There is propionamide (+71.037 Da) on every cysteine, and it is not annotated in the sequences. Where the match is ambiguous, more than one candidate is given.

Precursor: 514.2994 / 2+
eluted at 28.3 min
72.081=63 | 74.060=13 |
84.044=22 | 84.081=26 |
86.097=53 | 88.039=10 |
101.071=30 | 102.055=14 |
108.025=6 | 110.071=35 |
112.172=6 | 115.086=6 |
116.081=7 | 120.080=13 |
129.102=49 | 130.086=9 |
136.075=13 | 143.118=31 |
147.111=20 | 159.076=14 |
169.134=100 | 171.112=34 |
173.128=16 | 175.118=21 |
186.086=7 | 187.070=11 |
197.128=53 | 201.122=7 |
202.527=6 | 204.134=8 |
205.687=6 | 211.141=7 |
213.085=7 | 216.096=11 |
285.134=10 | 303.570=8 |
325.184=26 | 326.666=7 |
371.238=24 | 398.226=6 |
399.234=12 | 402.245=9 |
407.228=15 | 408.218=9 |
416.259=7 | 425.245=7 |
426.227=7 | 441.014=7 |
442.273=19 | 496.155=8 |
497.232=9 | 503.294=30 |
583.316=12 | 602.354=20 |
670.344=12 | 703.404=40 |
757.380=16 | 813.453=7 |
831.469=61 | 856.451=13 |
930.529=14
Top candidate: PVQTVTGGLR
Posterior probability: 99%
Monoisotopic mass: 1026.5822 Da
Bonds covered: 7 of 9
Source protein: EH domain containing 4 (EHD4, E1BJV0)
Taxon: Bos taurus
Neutral mass: 1026.584 Da
Cleavage: one end was not made by the enzyme
Residues the ladder does not order: G7-L9
Matched peaks: 175.12: y1, 402.25: y4, 503.29: y5, 602.35: y6, 703.40: y7, 831.47: y8, 930.53: y9, 197.13: b2, 325.18: b3, 426.23: b4, 813.45: y8-H2O, 407.23: y8-H2O++, 408.22: b4-H2O, 169.13: a2, 143.12: int GL-CO, 159.08: int TG, 171.11: int GL, 173.13: int TV-CO, 201.12: int TV, 216.10: int TGG, 72.08: imm(V), 74.06: imm(T), 84.04: imm(Q-NH3), 86.10: imm(L/I), 101.07: imm(Q)

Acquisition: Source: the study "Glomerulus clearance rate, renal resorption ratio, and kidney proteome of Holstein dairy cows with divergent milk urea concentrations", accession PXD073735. Source species: Bos taurus. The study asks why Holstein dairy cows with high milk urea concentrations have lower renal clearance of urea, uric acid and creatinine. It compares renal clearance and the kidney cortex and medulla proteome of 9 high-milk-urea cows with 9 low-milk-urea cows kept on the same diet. Sample conditions: strain: German Holstein; material: kidney cortex and medulla; medium: total mixed ration, 15% crude protein. Protease for the digest: trypsin. Acquisition was done on Q Exactive HF.